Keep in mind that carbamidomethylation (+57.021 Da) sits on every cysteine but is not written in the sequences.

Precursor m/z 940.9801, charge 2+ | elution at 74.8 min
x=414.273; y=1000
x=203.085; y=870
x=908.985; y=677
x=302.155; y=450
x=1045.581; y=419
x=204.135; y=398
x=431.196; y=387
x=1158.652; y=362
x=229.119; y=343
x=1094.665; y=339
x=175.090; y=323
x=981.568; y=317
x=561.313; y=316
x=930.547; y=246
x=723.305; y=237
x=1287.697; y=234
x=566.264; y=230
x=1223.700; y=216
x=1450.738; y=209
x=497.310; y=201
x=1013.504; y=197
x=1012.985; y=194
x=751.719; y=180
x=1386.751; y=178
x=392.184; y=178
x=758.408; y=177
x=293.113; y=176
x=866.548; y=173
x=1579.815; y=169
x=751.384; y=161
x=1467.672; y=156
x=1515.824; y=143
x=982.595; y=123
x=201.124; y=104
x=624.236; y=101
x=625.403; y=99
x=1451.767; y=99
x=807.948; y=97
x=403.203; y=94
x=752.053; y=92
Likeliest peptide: AMVEYEIDLQKM[+15.9949]PLGK (confidence 99%)
Intensity explained: 77%
Identified fragments: a2 = 175.090, internal VE-CO = 201.124, b2 = 203.085, y2 = 204.135, internal VE = 229.119, internal EY = 293.113, b3 = 302.155, internal VEY = 392.184, a4 = 403.203, y4 = 414.273, b4 = 431.196, y5-CH4SO = 497.310, y5 = 561.313, y6-CH4SO = 625.403, b6 = 723.305, y8-CH4SO = 866.548, prec-CH4SO++ = 908.985, y8 = 930.547, y9 = 1045.581, y10-CH4SO = 1094.665, y10 = 1158.652, y11-CH4SO = 1223.700, y11 = 1287.697, b12 = 1467.672, y13 = 1579.815

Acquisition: Biological source: Homo sapiens. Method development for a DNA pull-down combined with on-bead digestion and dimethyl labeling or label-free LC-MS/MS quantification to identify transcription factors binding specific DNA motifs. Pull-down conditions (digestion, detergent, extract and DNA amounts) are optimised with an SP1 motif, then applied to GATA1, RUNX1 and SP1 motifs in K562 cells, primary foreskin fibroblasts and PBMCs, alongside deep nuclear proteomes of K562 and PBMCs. Digestion enzyme: trypsin. Fragmentation = HCD.